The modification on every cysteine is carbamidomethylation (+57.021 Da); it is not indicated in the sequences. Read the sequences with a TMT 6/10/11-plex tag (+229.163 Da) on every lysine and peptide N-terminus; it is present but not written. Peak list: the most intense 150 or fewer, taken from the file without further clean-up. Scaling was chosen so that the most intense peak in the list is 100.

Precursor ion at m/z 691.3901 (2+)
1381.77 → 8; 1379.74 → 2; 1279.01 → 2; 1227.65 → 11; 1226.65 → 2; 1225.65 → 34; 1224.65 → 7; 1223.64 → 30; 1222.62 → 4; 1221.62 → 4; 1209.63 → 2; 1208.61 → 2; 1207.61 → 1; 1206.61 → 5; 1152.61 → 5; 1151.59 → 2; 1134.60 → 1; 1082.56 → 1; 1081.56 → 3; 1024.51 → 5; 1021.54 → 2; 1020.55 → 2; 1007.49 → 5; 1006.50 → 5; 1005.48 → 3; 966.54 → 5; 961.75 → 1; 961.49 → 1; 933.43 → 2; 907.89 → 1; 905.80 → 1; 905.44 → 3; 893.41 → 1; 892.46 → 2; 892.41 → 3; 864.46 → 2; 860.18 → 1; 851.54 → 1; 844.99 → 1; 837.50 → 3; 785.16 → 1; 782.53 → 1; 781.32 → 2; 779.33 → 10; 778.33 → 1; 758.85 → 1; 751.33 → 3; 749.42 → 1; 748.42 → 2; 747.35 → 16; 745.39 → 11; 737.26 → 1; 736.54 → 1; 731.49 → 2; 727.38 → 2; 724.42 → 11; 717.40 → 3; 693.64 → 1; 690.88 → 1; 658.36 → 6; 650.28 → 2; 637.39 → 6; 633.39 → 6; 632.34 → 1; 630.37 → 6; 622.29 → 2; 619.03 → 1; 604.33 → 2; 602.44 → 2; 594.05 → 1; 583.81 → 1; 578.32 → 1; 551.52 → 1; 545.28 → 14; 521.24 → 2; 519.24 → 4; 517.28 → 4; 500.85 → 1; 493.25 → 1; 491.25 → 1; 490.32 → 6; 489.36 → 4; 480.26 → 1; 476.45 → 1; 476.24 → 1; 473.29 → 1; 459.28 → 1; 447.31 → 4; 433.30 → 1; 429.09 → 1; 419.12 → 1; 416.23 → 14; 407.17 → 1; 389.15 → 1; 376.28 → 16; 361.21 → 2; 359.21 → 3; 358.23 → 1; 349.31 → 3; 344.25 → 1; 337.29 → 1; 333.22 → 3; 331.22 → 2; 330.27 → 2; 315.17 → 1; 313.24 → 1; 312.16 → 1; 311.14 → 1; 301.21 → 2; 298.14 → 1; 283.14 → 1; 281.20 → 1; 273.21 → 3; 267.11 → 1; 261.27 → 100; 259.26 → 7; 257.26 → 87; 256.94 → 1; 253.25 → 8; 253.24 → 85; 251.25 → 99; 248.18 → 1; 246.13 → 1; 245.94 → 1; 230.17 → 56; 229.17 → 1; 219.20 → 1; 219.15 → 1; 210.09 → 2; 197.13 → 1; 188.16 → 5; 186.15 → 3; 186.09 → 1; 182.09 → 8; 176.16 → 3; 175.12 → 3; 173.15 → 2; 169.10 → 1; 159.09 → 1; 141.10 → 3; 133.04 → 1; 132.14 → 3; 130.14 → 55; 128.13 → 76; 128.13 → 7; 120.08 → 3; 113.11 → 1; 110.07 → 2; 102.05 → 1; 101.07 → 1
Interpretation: ADELSFNK
Match confidence: 90%
PTMs: only the fixed ones; Elemental formula: C56[13C]8H102N12[15N]2O19; Precursor mass error: +0.1 ppm; Share of listed intensity explained: 32%; Bonds covered: 7 of 7; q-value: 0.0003; Organism: Mytilus galloprovincialis; Measured neutral mass: 1380.766 Da
Marked peaks: 102.05 E immonium; 120.08 F immonium; 128.13 tag reporter; 128.13 tag reporter; 130.14 tag reporter; 230.17 tag ion; 273.21 a1+; 301.21 b1+; 376.28 y1+; 416.23 b2+; 473.29 y2-NH3+; 490.32 y2+; 517.28 a3+; 545.28 b3+; 630.37 a4+; 637.39 y3+; 658.36 b4+; 717.40 a5+; 724.42 y4+; 727.38 b5-H2O+; 745.39 b5+; 837.50 y5+; 864.46 a6+; 892.46 b6+; 966.54 y6+; 1006.50 b7+; 1081.56 y7+; 1082.56 y7+ 13C; 1381.77 precursor+

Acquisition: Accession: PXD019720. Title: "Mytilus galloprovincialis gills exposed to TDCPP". Material from Mytilus galloprovincialis was analysed. Conditions of this sample: run type: fraction series; material: gills; mixed conditions: control, solvent control (acetone) and TDCPP 10 µg/L at 7 and 28 days; extract: high pH reversed-phase peptide fraction; fraction: fraction 4. Digestion of the proteins employed trypsin. The mass spectrometer was LTQ Orbitrap Elite.